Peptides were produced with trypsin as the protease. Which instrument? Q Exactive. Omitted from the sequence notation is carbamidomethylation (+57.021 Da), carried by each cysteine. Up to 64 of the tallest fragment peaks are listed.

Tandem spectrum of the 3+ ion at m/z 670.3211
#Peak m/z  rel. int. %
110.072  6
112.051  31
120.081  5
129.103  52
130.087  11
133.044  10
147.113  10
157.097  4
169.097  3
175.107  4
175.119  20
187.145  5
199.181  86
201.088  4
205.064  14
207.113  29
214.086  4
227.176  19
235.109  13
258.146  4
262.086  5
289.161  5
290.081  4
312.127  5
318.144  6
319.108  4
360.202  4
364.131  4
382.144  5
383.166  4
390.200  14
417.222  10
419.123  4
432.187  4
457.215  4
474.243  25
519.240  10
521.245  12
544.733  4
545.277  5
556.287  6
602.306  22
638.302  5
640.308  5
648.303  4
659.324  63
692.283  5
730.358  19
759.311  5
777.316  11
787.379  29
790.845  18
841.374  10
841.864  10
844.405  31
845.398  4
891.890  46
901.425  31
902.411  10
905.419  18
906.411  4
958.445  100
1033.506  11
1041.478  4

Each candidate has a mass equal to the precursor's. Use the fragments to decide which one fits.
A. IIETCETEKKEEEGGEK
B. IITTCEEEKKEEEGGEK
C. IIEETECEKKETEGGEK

Candidate B, IITTCEEEKKEEEGGEK. Matching b and y ions: 8 for A, 10 for B and 5 for C.

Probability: 99%
What each peak is:
m/z 147.113: y(1)
m/z 390.200: y(4)
m/z 519.240: y(5)
m/z 777.316: y(7)
m/z 905.419: y(8)
m/z 1033.506: y(9)
m/z 790.845: y(13)^2+
m/z 841.374: y(14)^2+
m/z 891.890: y(15)^2+
m/z 227.176: b(2)
m/z 129.103: y(1)-H2O
m/z 130.087: y(1)-NH3
m/z 258.146: y(2)-H2O
m/z 759.311: y(7)-H2O
m/z 199.181: a(2)
m/z 419.123: int. CEE
m/z 133.044: immonium C(cam)